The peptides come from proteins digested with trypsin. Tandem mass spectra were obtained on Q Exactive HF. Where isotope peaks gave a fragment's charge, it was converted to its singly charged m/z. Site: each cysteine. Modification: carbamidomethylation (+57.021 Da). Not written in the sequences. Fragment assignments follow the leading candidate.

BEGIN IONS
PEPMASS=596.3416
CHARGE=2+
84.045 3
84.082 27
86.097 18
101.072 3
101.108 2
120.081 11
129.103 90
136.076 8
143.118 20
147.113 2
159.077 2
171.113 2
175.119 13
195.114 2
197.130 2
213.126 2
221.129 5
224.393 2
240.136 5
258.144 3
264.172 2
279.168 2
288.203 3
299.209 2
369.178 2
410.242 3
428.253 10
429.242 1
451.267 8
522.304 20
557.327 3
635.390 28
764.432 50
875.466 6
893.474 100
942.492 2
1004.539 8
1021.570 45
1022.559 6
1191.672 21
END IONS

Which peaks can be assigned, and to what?
m/z 84.045: immonium E-H2O
m/z 84.082: immonium K-NH3
m/z 86.097: immonium L/I
m/z 101.108: immonium K
m/z 136.076: immonium Y
m/z 143.118: a2+
m/z 171.113: b2+
m/z 175.119: y1+
m/z 240.136: internal KE-H2O
m/z 258.144: internal KE
m/z 288.203: y2+
m/z 299.209: b3+
m/z 410.242: b4-H2O+
m/z 428.253: b4+
m/z 451.267: y3+
m/z 522.304: y4+
m/z 635.390: y5+
m/z 764.432: y6+
m/z 875.466: y7-H2O+
m/z 893.474: y7+
m/z 1004.539: y8-NH3+
m/z 1021.570: y8+
m/z 1191.672: precursor+

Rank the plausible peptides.
GLKEELAYLR [0.99]

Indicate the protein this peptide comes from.
Keratin, type I cytoskeletal 16 (KRT16, P08779, Homo sapiens), residues 243 to 252.

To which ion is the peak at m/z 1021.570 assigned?
m/z 1021.570 is identified as y8+, representing the last 8 residues (KEELAYLR), charge 1+.

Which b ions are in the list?
b2, b3 and b4.